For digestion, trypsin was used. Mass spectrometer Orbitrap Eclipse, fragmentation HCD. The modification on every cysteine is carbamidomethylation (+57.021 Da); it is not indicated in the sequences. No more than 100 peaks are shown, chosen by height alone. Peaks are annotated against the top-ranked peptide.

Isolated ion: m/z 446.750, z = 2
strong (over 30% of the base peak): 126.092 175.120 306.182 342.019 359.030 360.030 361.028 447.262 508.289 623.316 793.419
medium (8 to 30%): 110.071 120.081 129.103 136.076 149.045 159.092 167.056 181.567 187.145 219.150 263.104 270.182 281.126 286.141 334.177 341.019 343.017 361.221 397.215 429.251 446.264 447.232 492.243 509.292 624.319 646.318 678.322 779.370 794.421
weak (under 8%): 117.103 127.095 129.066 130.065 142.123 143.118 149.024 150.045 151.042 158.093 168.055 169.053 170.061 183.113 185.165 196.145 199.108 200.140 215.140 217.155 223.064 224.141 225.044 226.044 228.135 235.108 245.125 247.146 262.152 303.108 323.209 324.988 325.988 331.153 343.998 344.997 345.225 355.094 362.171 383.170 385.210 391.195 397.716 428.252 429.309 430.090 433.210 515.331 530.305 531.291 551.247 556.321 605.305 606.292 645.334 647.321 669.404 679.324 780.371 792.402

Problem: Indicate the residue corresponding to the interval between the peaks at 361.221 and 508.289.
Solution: A gap of 147.068 fits phenylalanine (F), residue mass 147.068.

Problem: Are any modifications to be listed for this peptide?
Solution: Yes, it has acetylation on K2.

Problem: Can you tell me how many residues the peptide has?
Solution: 7 residues in total.

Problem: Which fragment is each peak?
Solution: 120.081 (immonium F) | 126.092 (immonium K(ac)-NH3) | 127.095 (immonium K(ac)-NH3 13C) | 143.118 (immonium K(ac)) | 158.093 (y1-NH3) | 175.120 (y1) | 245.125 (y2-NH3) | 262.152 (y2) | 270.182 (b2) | 334.177 (internal FVS) | 361.221 (y3) | 362.171 (internal DFV) | 385.210 (b3) | 397.215 (y6++) | 397.716 (y6++ 13C) | 433.210 (internal K[Acetyl]DF) | 508.289 (y4) | 509.292 (y4 13C) | 605.305 (y5-H2O) | 606.292 (y5-NH3) | 623.316 (y5) | 624.319 (y5 13C) | 793.419 (y6) | 794.421 (y6 13C)

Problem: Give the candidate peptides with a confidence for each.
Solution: VK[Acetyl]DFVSR
Probability correct: 0.99
Runners-up: -